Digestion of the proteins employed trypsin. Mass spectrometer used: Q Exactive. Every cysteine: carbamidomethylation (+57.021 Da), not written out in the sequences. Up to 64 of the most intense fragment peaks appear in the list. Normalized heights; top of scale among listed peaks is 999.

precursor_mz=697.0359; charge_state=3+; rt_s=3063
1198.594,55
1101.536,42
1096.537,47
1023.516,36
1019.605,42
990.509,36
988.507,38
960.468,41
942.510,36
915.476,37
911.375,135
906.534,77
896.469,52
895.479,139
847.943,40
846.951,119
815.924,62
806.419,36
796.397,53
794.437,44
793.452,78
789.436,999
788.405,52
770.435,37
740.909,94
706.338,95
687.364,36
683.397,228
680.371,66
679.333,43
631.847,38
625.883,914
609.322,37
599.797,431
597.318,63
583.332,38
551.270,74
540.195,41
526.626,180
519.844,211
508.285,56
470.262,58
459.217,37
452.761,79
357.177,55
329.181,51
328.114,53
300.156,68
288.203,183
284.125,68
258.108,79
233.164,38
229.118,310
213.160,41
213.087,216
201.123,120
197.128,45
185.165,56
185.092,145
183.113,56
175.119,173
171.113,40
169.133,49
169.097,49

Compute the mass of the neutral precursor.
2088.086 Da, obtained as 3 × (m/z − 1.00728).

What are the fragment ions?
169.097: internal AP; 175.119: y1; 185.092: internal PD-CO; 185.165: internal LV-CO; 201.123: a2; 213.087: internal PD; 213.160: internal LV; 229.118: b2; 284.125: internal DAP; 300.156: b3; 328.114: internal DPD; 519.844: y9^2+; 540.195: internal PDPDD; 597.318: y16^3+; 625.883: y11^2+; 683.397: y12^2+; 740.909: y13^2+; 789.436: y14^2+; 846.951: y15^2+; 895.479: y16^2+; 988.507: y18^2+

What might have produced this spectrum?
- LDAPDPDDPDLVIRAPLTR, 99%